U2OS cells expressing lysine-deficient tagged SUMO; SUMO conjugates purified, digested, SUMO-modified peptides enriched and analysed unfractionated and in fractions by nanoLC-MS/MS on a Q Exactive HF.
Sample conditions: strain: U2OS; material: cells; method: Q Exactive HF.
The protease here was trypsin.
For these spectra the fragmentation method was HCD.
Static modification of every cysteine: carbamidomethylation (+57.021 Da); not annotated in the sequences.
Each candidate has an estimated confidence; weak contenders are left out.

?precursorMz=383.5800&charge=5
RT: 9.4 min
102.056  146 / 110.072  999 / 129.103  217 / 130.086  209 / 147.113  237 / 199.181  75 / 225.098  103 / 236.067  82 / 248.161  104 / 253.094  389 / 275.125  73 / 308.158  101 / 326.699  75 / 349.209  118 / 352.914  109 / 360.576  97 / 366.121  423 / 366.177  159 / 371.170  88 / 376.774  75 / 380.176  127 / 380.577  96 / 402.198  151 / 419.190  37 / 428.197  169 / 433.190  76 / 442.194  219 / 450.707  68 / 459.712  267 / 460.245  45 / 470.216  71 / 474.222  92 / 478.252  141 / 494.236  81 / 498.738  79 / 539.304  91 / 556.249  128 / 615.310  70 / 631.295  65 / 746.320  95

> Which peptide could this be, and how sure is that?
DHLQHDHLDSTHETTK (prob. 99%)

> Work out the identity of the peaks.
immonium H: 110.07
b2: 253.09
y8^2: 459.71
y1: 147.11
b7^2: 442.19
y1-H2O: 129.10
y1-NH3: 130.09
b3: 366.18
y7^2: 402.20
immonium E: 102.06
y4: 478.25
b9^2: 556.25
precursor-NH3^5: 380.18
y3: 349.21
y2: 248.16
a2: 225.10
y5^2: 308.16
y15^5: 360.58
b6: 746.32
y12^3: 474.22
b9^3: 371.17
b4: 494.24
b8^2: 498.74
b7-H2O^2: 433.19
y5: 615.31
y8-H2O^2: 450.71
b5: 631.30
y4-H2O: 460.25